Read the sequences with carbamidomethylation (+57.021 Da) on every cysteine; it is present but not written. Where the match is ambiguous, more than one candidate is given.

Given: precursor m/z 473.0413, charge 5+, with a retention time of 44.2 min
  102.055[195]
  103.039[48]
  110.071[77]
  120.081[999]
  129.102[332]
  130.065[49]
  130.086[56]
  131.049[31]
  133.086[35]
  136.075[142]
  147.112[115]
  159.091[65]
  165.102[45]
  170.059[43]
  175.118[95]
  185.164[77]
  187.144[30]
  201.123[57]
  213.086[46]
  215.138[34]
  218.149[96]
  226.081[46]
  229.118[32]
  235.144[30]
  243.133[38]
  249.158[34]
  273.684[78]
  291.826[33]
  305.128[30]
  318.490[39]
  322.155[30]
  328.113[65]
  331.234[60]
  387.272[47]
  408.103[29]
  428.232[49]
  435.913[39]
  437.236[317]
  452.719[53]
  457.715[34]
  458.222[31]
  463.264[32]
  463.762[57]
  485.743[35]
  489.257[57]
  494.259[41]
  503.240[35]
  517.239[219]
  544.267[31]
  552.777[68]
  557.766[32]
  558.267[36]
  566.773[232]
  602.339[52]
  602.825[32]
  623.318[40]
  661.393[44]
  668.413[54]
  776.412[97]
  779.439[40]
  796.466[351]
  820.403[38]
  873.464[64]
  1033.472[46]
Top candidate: FKESHFQEVLENPDDSKLAK, very high, 99%
Mods: none
Calculated mass: 2360.1648 Da
Precursor error: +2.2 ppm
Matched intensity: 66%
Bonds covered: 12 of 19
Protein's organism: Homo sapiens
Observed mass: 2360.170 Da
Peak labels:
immonium F: 120.081
y1-H2O: 129.102
y8^2: 437.236
b9^2: 566.773
b8^2: 517.239
immonium E: 102.055
y1: 147.112
y7: 776.412
y2: 218.149
y5^2: 273.684
immonium H: 110.071
int. PDD: 328.113
y8: 873.464
y3: 331.234
y2-NH3: 201.123
y1-NH3: 130.086
b7^2: 452.719
y8-H2O^2: 428.232
int. PD: 213.086
b8: 1033.472
y6: 661.393
y9^2: 494.259
b10^2: 623.318
int. LE: 243.133
b9-H2O^2 13C: 558.267
y9-NH3^2: 485.743
int. LE-CO: 215.138
y8^3: 291.826
b9-H2O^2: 557.766
int. EV: 229.118

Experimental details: This one is from Homo sapiens. Conditions of this sample: material: ejaculated spermatozoa. The digestion used trypsin. Fragmentation | HCD.